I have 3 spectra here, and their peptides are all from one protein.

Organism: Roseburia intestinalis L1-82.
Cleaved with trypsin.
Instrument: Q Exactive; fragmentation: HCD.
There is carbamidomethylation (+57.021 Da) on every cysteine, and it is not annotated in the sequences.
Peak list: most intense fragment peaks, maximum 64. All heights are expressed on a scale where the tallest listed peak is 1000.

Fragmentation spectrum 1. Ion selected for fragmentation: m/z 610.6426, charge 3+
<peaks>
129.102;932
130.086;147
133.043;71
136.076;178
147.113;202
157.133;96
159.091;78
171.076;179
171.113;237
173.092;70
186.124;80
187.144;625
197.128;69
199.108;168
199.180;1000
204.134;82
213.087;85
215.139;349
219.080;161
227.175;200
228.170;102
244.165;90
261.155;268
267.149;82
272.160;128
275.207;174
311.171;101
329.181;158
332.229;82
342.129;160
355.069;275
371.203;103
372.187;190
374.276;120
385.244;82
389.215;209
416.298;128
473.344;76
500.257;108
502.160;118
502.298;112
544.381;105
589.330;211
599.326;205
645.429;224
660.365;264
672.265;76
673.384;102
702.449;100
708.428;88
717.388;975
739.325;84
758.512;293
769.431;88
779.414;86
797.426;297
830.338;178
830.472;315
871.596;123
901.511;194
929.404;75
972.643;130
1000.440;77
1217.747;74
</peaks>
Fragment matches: {"147.113": "y1 +K", "204.134": "y2 +G", "261.155": "y3 +G", "389.215": "y4 +Q", "502.298": "y5 +I", "589.330": "y6 +S", "660.365": "y7 +A", "717.388": "y8 +G", "830.472": "y9 +I", "901.511": "y10 +A", "215.139": "b2 +TL", "329.181": "b3 +N", "830.338": "b7", "929.404": "b8 +V", "1000.440": "b9 +A", "129.102": "y1-H2O", "130.086": "y1-NH3", "186.124": "y2-H2O", "371.203": "y4-H2O", "372.187": "y4-NH3", "197.128": "b2-H2O", "311.171": "b3-H2O", "187.144": "a2", "272.160": "int ASI", "342.129": "int PDE", "502.160": "int PDEC", "672.265": "int PDECVA", "133.043": "imm. C(cam)"}
Candidates:
1. TLNPDECVAIGASIQGGK: 99%
Likely interfering peptide: LIGSAQRVPTPTGSTTILTAVVKK [z=4] - b2 227.175, y2 275.207, y3 374.276, y4 473.344, y5 544.381, y6 645.429, y7 758.512, y8 871.596, y9 972.643, y12 1217.747

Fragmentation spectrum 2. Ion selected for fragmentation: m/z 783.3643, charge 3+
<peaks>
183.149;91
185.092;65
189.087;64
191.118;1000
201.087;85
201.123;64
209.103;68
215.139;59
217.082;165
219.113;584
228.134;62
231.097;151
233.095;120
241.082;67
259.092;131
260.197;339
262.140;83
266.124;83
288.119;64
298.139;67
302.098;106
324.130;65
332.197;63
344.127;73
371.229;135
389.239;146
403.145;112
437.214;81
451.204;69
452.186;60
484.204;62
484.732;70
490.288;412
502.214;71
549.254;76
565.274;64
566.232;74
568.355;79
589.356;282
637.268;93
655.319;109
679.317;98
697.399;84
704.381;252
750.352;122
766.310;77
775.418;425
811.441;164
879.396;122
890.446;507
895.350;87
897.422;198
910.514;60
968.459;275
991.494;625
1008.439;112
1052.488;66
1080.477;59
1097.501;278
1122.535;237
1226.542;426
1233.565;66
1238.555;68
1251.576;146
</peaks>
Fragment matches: {"260.197": "y2 +LK", "389.239": "y3 +E", "490.288": "y4 +T", "589.356": "y5 +V", "704.381": "y6 +D", "775.418": "y7 +A", "890.446": "y8 +D", "991.494": "y9 +T", "1122.535": "y10 +M", "1251.576": "y11 +E", "219.113": "b2 +AF", "332.197": "b3 +L", "655.319": "b6 +DAH", "897.422": "b8 +QN", "968.459": "b9 +A", "484.732": "b9^2", "1097.501": "b10 +E", "549.254": "b10^2", "1226.542": "b11 +E", "371.229": "y3-H2O", "437.214": "y8-NH3^2", "1233.565": "y11-H2O", "1080.477": "b10-NH3", "191.118": "a2", "189.087": "int TD-CO", "201.087": "int AE", "201.123": "int VT", "209.103": "int AH", "217.082": "int TD", "231.097": "int TE", "233.095": "int MT", "241.082": "int EE-H2O", "259.092": "int EE", "266.124": "int HQ", "288.119": "int TDA", "302.098": "int DAD", "324.130": "int DAH", "403.145": "int TDAD", "451.204": "int AHQN", "452.186": "int DAHQ"}
Candidates:
1. AFLDAHQNAEEMTDADVTELK: 99%

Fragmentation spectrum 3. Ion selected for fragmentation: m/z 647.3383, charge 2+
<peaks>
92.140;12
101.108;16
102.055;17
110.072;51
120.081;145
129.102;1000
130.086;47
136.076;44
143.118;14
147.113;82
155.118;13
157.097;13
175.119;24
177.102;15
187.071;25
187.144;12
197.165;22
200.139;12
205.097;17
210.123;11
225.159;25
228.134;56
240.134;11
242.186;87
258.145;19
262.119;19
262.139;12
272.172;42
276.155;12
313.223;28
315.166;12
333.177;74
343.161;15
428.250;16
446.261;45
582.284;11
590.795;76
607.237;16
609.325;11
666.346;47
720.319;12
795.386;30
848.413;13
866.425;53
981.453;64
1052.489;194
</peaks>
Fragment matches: {"147.113": "y1 +K", "276.155": "y2 +E", "333.177": "y3 +G", "446.261": "y4 +L", "609.325": "y5 +Y", "666.346": "y6 +G", "795.386": "y7 +E", "866.425": "y8 +A", "981.453": "y9 +D", "1052.489": "y10 +A", "590.795": "y11^2 +K", "242.186": "b2 +LK", "313.223": "b3 +A", "428.250": "b4 +D", "848.413": "b8", "129.102": "y1-H2O", "130.086": "y1-NH3", "258.145": "y2-H2O", "315.166": "y3-H2O", "582.284": "y11-NH3^2", "225.159": "b2-NH3", "101.108": "imm. K", "102.055": "imm. E", "136.076": "imm. Y"}
Candidates:
1. LKADAEGYLGEK: 99%

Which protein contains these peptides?
Chaperone protein DnaK (dnaK, C7GAI2).

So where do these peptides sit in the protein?
LKADAEGYLGEK (99-110), TLNPDECVAIGASIQGGK (335-352), AFLDAHQNAEEMTDADVTELK (547-567).

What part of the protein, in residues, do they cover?
51/627 residues (8%).